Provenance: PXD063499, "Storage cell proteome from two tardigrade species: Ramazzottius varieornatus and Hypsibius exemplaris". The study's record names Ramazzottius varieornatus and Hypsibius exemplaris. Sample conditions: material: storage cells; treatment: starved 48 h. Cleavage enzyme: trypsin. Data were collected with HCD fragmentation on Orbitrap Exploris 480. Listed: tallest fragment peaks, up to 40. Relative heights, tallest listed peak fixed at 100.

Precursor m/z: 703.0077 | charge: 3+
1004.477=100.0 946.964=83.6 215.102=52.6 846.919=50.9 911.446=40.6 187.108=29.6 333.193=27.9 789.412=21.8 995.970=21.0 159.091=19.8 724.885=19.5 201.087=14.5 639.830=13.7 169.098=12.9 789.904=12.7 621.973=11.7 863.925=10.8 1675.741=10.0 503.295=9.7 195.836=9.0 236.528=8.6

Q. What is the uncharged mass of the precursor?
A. 2106.001 Da, found by subtracting 1.00728 from the m/z and multiplying the difference by 3.

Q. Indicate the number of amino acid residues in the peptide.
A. The peptide is 18 residues long.

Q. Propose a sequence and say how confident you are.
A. VDAEDEAVRQAYQEGLWK
Probability correct: 0.99
Runners-up: none

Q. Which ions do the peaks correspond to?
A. y2 +WK 333.193, y4 +GL 503.295, y10++ 639.830, y12++ +AV 724.885, y13++ +E 789.412, y14++ +D 846.919, y15++ +E 911.446, y16++ +A 946.964, y17++ +D 1004.477, b2 +VD 215.102, y17-NH3++ 995.970, a2 187.108, int. AE 201.087, Imm-W 159.091

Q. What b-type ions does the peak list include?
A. b2.

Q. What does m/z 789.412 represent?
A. m/z 789.412 represents y13++, namely the last 13 residues (EAVRQAYQEGLWK), charge 2+.